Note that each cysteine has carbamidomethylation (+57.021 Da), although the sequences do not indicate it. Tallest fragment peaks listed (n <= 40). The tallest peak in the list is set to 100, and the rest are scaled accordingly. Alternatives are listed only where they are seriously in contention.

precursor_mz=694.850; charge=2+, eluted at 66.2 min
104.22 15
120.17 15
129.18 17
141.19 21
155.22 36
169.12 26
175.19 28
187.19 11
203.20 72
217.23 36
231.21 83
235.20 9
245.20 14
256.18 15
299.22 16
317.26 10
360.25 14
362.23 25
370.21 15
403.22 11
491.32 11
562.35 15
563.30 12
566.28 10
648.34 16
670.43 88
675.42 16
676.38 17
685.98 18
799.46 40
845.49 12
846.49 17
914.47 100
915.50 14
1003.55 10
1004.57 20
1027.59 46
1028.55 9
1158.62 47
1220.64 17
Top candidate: VMMIDEPAVLDR - 0.99
Mods: none; Molecular formula: C59H101N15O19S2; Calculated mass: 1387.6840 Da; Explained intensity: 60%; Bond coverage: 7 of 11; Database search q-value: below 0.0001; Measured neutral mass: 1387.685 Da
Labelled peaks:
| m/z | ion |
|---|---|
| 175.19 | y1 |
| 403.22 | y3 |
| 670.43 | y6 |
| 799.46 | y7 |
| 914.47 | y8 |
| 1027.59 | y9 |
| 1158.62 | y10 |
| 231.21 | b2 |
| 362.23 | b3 |
| 203.20 | a2 |
| 562.35 | a5 |
| 685.98 | precursor-H2O 2+ |
| 104.22 | Imm-M |
| 915.50 | y8 isotope |
| 1028.55 | y9 isotope |

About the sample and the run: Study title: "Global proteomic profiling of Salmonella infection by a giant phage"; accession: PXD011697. The biological material was derived from Salmonella phage SPN3US. Conditions of this sample: material: cells; medium: M9CA medium with glucose. Protease used: trypsin. Acquisition instrument: Orbitrap Fusion Lumos. The fragment scans are low resolution (about ±0.5 m/z).